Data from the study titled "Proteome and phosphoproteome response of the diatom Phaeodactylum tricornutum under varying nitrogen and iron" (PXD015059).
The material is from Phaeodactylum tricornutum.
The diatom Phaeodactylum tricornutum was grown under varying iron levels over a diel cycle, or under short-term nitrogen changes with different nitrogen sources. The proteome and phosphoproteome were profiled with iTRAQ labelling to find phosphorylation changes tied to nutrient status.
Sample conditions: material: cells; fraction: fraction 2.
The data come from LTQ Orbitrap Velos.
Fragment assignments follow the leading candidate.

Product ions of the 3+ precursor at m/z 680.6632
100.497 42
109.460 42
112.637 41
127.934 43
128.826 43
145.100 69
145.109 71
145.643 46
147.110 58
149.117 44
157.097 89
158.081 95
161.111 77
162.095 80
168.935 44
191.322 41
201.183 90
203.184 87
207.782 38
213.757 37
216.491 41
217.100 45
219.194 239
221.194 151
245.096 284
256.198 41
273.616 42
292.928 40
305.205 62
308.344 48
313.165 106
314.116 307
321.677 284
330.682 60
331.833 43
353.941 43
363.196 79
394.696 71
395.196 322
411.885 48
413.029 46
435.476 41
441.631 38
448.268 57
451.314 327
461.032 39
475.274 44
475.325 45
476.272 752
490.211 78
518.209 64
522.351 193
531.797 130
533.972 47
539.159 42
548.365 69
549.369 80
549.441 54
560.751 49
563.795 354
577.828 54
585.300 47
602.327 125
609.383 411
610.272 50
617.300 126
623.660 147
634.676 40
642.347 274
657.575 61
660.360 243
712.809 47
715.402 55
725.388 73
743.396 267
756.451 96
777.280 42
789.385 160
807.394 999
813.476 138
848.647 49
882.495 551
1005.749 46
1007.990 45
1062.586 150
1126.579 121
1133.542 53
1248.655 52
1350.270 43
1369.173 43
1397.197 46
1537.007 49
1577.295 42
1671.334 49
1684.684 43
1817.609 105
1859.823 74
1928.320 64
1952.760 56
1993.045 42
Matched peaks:
451.314	y(1)
522.351	y(2)
609.383	y(3)
756.451	y(4)
813.476	y(5)
617.300	y(8) 2+
476.272	b(2)
660.360	b(4)
807.394	b(5)
585.300	y(8)-CH4SO 2+
642.347	b(4)-H2O
743.396	b(5)-CH4SO
789.385	b(5)-H2O
Sequences that fit: {"[iTRAQ8plex]-GNPSM[Oxidation]P[Oxidation]M[Oxidation]C[Carbamidomethyl]GFSAK[iTRAQ8plex]": 0.99}
Chemical formula: C71[13C]14H138N22[15N]2O27S3 | Precursor error: -2.8 ppm | Explained intensity: 36%